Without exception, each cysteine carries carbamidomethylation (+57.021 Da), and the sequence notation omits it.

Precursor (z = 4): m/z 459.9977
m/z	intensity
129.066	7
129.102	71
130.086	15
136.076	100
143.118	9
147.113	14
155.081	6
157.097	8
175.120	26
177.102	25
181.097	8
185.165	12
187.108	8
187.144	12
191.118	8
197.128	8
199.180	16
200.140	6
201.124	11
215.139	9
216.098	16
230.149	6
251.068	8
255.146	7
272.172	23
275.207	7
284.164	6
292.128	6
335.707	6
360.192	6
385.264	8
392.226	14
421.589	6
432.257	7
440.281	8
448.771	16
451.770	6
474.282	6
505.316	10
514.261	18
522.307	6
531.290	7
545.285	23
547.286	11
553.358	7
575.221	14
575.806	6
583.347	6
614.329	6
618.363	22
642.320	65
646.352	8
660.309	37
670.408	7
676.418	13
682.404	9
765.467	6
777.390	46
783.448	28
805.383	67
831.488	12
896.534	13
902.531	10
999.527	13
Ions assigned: 175.120 y1, 440.281 y3, 553.358 y4, 682.404 y5, 783.448 y6, 392.226 y6^2, 896.534 y7, 448.771 y7^2, 505.316 y8^2, 583.347 y10^2, 421.589 y11^3, 575.221 b5
Peptide matches: {"CNSVNPGVIITEIHKR": "firm"}
Modifications: only the fixed ones | Elemental formula: C78H133N25O24S | Theoretical neutral mass: 1835.9676 Da | Bonds covered: 9 of 15 | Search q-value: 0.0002 | Order taken from the database: C1-N5, G7-V8, H14-K15

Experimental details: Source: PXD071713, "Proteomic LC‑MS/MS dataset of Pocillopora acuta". Organism: Pocillopora acuta. Conditions of this sample: material: whole larvae (pool of 10); time: stage 4 settler. The digest was prepared with trypsin. The spectra come from Q Exactive HF, and fragmentation was by HCD.